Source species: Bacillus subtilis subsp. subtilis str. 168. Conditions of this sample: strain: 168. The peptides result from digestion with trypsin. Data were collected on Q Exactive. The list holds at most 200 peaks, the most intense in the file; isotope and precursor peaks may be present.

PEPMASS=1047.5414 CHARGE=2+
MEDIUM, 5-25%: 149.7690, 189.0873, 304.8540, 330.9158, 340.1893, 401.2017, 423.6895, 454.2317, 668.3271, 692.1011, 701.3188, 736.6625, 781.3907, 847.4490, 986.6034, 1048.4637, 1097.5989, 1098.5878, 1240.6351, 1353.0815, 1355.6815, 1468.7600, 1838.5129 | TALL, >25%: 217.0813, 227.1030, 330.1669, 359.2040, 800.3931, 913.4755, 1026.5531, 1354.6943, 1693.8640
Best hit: SELAPEINE[+14.0157]ALIVEFYSR
Est. probability: 90%
Other contenders: none found
Mods: methylation on E9
Precursor mass error: +0.1 ppm
Bond coverage: 10 of 17
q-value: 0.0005
Neutral mass: 2093.068 Da
Residues whose order the peaks leave open: S1-E2, P5-I7, E14-R18
Ions assigned:
  189.09 a2
  217.08 b2
  227.10 int(PE)
  330.17 b3
  401.20 b4
  454.23 int(PEIN)
  668.33 int(PEINE[+14.0157]A)
  701.32 y5
  800.39 y6
  847.45 y14^2
  913.48 y7
  1026.55 y8
  1097.60 y9
  1240.64 y10
  1354.69 y11
  1693.86 y14